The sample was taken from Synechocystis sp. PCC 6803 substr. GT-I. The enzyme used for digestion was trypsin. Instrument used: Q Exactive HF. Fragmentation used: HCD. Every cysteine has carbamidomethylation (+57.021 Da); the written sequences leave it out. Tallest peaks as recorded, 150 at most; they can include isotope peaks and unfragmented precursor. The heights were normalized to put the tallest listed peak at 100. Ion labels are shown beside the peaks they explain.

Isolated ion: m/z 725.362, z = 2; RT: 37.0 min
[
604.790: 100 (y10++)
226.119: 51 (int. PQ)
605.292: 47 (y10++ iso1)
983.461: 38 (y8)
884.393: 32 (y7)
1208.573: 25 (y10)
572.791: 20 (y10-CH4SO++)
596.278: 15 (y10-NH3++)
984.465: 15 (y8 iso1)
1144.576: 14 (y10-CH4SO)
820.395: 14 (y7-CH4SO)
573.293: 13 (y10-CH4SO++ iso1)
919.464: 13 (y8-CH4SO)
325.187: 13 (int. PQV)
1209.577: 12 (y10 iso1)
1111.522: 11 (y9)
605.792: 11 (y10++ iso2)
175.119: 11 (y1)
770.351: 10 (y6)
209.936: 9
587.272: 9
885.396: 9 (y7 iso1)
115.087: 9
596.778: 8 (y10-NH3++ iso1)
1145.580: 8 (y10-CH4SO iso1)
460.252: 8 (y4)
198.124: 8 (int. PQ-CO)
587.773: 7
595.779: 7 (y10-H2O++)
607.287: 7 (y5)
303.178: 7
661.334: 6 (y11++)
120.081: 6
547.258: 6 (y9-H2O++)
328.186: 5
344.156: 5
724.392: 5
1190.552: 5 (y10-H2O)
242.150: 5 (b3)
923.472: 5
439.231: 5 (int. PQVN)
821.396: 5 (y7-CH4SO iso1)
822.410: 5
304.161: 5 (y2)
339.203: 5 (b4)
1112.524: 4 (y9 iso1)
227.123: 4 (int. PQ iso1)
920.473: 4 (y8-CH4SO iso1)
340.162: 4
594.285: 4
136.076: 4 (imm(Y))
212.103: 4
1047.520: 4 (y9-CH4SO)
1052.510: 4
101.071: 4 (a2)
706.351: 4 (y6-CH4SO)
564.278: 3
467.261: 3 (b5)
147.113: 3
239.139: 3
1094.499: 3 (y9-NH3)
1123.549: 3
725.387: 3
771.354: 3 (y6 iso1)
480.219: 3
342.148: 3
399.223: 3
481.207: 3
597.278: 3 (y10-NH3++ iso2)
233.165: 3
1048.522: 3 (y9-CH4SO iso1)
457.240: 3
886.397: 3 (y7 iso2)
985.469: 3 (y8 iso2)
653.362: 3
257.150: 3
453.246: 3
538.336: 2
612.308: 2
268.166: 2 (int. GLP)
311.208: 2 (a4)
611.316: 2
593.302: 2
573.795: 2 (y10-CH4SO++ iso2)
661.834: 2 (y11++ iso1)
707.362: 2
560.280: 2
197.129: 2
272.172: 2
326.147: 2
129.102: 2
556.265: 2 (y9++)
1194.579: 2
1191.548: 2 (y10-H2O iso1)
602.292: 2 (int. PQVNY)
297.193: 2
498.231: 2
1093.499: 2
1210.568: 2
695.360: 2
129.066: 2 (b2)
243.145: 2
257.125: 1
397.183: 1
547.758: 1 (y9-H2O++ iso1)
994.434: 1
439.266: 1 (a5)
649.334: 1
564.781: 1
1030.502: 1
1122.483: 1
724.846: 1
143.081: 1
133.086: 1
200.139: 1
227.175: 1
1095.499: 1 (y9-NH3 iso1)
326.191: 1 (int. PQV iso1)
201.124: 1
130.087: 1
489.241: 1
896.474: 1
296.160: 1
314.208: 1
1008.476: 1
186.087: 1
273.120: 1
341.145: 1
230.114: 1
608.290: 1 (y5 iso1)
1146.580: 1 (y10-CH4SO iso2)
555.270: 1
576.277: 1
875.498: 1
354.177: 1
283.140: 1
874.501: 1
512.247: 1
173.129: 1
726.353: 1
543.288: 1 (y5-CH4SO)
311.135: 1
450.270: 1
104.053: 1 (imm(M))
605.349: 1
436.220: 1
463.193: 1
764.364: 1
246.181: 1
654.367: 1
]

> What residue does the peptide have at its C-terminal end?
Arginine (R).

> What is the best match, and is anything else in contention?
1. AGLPQVNYM(+15.99)GVER | 99%